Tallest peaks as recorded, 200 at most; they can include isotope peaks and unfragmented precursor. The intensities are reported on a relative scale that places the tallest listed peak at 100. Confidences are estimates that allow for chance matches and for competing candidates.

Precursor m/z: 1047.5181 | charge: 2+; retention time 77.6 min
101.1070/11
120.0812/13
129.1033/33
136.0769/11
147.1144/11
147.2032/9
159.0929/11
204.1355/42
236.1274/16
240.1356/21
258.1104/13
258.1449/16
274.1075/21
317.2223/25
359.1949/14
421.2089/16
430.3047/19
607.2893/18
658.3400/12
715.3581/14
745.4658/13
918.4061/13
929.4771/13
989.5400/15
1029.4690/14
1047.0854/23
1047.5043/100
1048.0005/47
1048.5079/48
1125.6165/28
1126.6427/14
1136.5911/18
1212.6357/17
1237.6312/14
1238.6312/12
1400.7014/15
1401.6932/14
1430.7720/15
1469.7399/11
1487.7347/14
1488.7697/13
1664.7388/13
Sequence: KEYWSYTFEDSLDLLGK, probability 0.90
Chemical formula: C98H140N20O31 | Calculated mass: 2092.9993 Da | Error: +10.6 ppm | Explained intensity: 43% | Bonds covered: 10 of 16 | Precursor neutral mass: 2093.022 Da
Peaks accounted for:
a1: 101.1070
imm. F: 120.0812
y1-H2O: 129.1033
imm. Y: 136.0769
y1: 147.1144
imm. W: 159.0929
y2: 204.1355
b2-H2O: 240.1356
b2: 258.1449
y3: 317.2223
b3: 421.2089
y4: 430.3047
b4: 607.2893
y10: 1136.5911
y11: 1237.6312
y11 iso1: 1238.6312
y12: 1400.7014
y12 iso1: 1401.6932
y13-H2O: 1469.7399
y13: 1487.7347
b13: 1664.7388

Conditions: Species sampled: Saccharomyces cerevisiae. The sample: material: mitochondria; genotype: wild type; method: Orbitrap Exploris 480, DDA positive mode. The enzyme used for digestion was trypsin. Peptide fragmentation: HCD.